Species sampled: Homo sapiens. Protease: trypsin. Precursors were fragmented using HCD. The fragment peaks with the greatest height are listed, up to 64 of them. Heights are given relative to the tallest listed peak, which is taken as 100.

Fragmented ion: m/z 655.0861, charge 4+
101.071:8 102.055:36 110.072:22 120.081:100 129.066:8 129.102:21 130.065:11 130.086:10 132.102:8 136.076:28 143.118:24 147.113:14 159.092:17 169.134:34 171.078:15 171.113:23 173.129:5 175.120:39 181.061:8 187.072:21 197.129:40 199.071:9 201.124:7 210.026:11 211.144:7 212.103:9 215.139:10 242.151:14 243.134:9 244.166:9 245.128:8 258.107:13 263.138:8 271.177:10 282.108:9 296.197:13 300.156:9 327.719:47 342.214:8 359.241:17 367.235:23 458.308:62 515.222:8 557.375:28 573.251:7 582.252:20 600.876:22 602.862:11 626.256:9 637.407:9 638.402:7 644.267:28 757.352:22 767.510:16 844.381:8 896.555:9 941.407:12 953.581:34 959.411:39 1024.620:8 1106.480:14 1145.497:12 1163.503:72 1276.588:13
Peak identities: 101.071: internal AG-CO; 102.055: E immonium; 110.072: H immonium; 120.081: F immonium; 129.066: internal AG; 143.118: internal GL-CO; 169.134: internal PV-CO; 171.113: internal GL; 173.129: internal LS-CO; 175.120: y1; 187.072: internal GE; 197.129: internal PV; 201.124: internal LS; 211.144: internal IP; 215.139: internal EL-CO; 243.134: internal EL; 258.107: internal AGE; 263.138: a2; 271.177: y2-NH3; 296.197: internal PVV; 300.156: internal GLE; 327.719: y6++; 342.214: y3-NH3; 359.241: y3; 367.235: internal PVVA; 458.308: y4; 515.222: b4; 557.375: y5; 573.251: b10-H2O++; 582.252: b10++; 626.256: b5-H2O; 637.407: y6-NH3; 644.267: b5; 757.352: b6; 767.510: y7; 844.381: b7; 896.555: y8; 941.407: b8-H2O; 953.581: y9; 959.411: b8; 1024.620: y10; 1106.480: b9; 1145.497: b10-H2O; 1163.503: b10; 1276.588: b11
What it could be: {"[+42.0106]-TFSHELSDFGLESTAGEIPVVAIR": 0.99}
Modifications: acetylation on the N-terminus
Molecular formula: C117H181N29O39
Theoretical neutral mass: 2616.3071 Da
Mass error: +3.1 ppm
Backbone bonds with an ion: 17 of 23
Protein's organism: Homo sapiens
Neutral mass: 2616.315 Da
Residues whose order the peaks leave open: T1-H4, E12-T14, A22-I23